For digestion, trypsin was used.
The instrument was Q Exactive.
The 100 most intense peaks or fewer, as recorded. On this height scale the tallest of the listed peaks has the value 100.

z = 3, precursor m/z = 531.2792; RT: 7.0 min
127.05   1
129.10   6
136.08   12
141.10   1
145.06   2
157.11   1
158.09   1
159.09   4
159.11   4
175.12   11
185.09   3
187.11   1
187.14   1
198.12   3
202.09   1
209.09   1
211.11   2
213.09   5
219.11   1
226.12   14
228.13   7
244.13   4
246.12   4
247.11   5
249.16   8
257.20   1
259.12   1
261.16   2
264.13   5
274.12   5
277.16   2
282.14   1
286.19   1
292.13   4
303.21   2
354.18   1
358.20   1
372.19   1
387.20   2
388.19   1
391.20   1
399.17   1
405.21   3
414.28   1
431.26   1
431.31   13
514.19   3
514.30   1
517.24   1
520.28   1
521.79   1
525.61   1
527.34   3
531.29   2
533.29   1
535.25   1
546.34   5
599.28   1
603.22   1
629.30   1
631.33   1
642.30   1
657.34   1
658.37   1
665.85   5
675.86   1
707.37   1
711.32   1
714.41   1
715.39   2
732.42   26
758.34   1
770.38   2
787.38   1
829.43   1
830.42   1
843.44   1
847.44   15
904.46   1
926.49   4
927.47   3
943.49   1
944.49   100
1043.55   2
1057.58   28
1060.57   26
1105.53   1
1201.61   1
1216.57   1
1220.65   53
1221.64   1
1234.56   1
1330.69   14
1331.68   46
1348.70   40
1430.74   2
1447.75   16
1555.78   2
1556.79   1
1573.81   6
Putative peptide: GSVQYLPDWDKKR, 0.99
Chemical formula: C72H110N20O21 | Intensity explained: 80% | Measured neutral mass: 1590.816 Da | Order not fixed by the main ion series: G1-S2
Peak annotations:
* 127.05 = b2-H2O
* 136.08 = imm(Y)
* 145.06 = b2
* 157.11 = y1-H2O
* 158.09 = y1-NH3
* 159.09 = imm(W)
* 159.11 = int SV-CO
* 175.12 = y1
* 185.09 = int PD-CO
* 187.11 = int SV
* 213.09 = int PD
* 226.12 = b3-H2O
* 228.13 = int VQ
* 244.13 = b3
* 249.16 = int YL-CO
* 257.20 = int KK
* 264.13 = int QY-CO
* 277.16 = int YL
* 286.19 = y2-NH3
* 292.13 = int QY
* 303.21 = y2
* 354.18 = b4-H2O
* 358.20 = y5-NH3++
* 372.19 = b4
* 391.20 = int VQY
* 399.17 = int PDW
* 405.21 = int QYL
* 414.28 = y3-NH3
* 431.31 = y3
* 514.19 = int PDWD
* 517.24 = b5-H2O
* 525.61 = precursor-NH3+++
* 535.25 = b5
* 546.34 = y4
* 665.85 = y10-H2O++
* 714.41 = y5-H2O
* 715.39 = y5-NH3
* 732.42 = y5
* 770.38 = int PDWDKK
* 829.43 = y6-H2O
* 830.42 = y6-NH3
* 847.44 = y6
* 926.49 = y7-H2O
* 927.47 = y7-NH3
* 944.49 = y7
* 1057.58 = y8
* 1220.65 = y9
* 1330.69 = y10-H2O
* 1331.68 = y10-NH3
* 1348.70 = y10
* 1430.74 = y11-NH3
Further peaks fit a co-eluting peptide: HTFSGVASVESSSGEAFHVGK (4+), giving b6 629.30, y6 658.37, y11 1105.53, y12 1234.56